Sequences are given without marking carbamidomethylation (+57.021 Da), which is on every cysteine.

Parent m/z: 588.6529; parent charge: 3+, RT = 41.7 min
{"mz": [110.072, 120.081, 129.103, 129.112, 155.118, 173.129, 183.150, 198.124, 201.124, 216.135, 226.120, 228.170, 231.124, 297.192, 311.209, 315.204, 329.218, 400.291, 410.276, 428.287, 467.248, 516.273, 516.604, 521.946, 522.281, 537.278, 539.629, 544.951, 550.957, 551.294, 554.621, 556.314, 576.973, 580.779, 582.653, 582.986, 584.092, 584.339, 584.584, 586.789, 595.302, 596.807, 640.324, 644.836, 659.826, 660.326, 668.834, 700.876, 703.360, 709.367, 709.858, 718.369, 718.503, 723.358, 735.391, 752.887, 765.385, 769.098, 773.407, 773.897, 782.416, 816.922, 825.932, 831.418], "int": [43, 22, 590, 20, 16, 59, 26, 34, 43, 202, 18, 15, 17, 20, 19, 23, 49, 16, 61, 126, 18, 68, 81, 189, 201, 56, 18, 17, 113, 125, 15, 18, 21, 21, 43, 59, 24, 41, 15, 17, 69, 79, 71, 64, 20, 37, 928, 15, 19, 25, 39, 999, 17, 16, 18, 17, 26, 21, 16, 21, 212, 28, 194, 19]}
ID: LSKVGSPSSRIDRTNF (99%)
Theoretical neutral mass: 1762.9326 Da
Error: +2.4 ppm
Bonds covered: 8 of 15
Protein: Acylphosphatase-2 (ACYP2, P14621)
Residues: 66-81
Species: Homo sapiens
Precursor neutral mass: 1762.937 Da
Matched peaks: 718.369 (y13^2) | 668.834 (y12^2) | 782.416 (y14^2) | 216.135 (SK internal) | 522.281 (y14^3 isotope) | 825.932 (y15^2) | 521.946 (y14^3) | 428.287 (b4) | 551.294 (y15^3 isotope) | 550.957 (y15^3) | 596.807 (y10^2) | 640.324 (y11^2) | 410.276 (b4-18) | 173.129 (a2) | 582.986 (p-18^3 isotope) | 537.278 (y4) | 329.218 (b3) | 201.124 (b2) | 582.653 (p-18^3) | 709.858 (y13-17^2) | 660.326 (y12-17^2) | 198.124 (SK-18 internal) | 816.922 (y15-18^2) | 765.385 (y6) | 709.367 (y13-18^2) | 315.204 (SKV internal) | 120.081 (F immonium) | 773.897 (y14-17^2) | 129.112 (R immonium) | 659.826 (y12-18^2) | 297.192 (SKV-18 internal) | 311.209 (b3-18) | 400.291 (a4) | 773.407 (y14-18^2) | 228.170 (KV internal)

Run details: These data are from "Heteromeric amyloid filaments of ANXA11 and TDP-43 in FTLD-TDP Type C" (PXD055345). The sample is from Homo sapiens. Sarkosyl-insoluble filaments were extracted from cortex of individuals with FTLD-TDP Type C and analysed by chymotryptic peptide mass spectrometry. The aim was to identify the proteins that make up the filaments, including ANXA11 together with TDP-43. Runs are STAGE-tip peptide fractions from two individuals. Sarkosyl-insoluble filaments, HFIP disassembly, urea, reduction/alkylation, chymotrypsin digestion, STAGE-tip fractionation (5-60% MeCN), nanoLC C18, Q Exactive Plus, DDA top15. Conditions of this sample: material: prefrontal cortex, sarkosyl-insoluble filament extract; clinical group: FTLD-TDP type C; extract: sarkosyl-insoluble, chymotrypsin digest; fraction: 4. For digestion, chymotrypsin was used. These are HCD spectra acquired on Q Exactive Plus.